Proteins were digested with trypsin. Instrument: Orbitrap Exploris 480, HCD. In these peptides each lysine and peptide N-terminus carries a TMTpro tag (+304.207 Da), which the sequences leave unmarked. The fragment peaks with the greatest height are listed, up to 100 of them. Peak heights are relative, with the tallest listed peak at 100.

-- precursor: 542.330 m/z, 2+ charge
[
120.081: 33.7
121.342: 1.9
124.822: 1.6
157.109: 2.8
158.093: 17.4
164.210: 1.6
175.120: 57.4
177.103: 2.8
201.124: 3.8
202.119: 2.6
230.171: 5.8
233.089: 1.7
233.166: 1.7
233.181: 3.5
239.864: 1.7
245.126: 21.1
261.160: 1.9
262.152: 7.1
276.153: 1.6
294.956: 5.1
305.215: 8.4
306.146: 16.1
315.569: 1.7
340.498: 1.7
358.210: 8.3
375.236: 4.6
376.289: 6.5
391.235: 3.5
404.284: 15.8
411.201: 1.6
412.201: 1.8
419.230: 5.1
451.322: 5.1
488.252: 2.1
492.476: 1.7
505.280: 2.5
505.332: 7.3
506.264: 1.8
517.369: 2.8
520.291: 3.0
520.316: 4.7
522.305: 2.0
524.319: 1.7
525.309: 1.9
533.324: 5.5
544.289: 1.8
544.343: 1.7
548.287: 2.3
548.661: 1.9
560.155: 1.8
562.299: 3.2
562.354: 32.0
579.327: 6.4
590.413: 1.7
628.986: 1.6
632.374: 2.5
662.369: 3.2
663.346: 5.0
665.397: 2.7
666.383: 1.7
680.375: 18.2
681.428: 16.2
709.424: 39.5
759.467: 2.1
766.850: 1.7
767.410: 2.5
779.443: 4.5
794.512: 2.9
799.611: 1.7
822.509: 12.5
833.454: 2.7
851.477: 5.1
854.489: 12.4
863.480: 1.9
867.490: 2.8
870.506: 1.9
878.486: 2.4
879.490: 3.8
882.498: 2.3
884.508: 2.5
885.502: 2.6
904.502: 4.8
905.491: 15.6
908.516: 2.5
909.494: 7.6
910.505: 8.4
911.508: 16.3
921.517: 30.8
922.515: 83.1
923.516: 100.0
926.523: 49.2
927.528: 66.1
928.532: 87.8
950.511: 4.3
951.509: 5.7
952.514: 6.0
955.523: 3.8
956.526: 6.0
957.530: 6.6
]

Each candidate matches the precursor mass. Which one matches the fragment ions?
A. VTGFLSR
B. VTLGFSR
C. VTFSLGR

Answer: A (VTGFLSR).

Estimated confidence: secure
Fragment matches: 175.120: y1 | 262.152: y2 | 375.236: y3 | 522.305: y4 | 579.327: y5 | 680.375: y6 | 404.284: b1 | 505.332: b2 | 562.354: b3 | 709.424: b4 | 822.509: b5 | 157.109: y1-H2O | 158.093: y1-NH3 | 245.126: y2-NH3 | 358.210: y3-NH3 | 505.280: y4-NH3 | 562.299: y5-NH3 | 662.369: y6-H2O | 663.346: y6-NH3 | 544.343: b3-H2O | 376.289: a1 | 681.428: a4 | 794.512: a5 | 533.324: precursor-H2O++ | 306.146: int(TGF) | 419.230: int(TGFL) | 120.081: imm(F) | 305.215: intact tag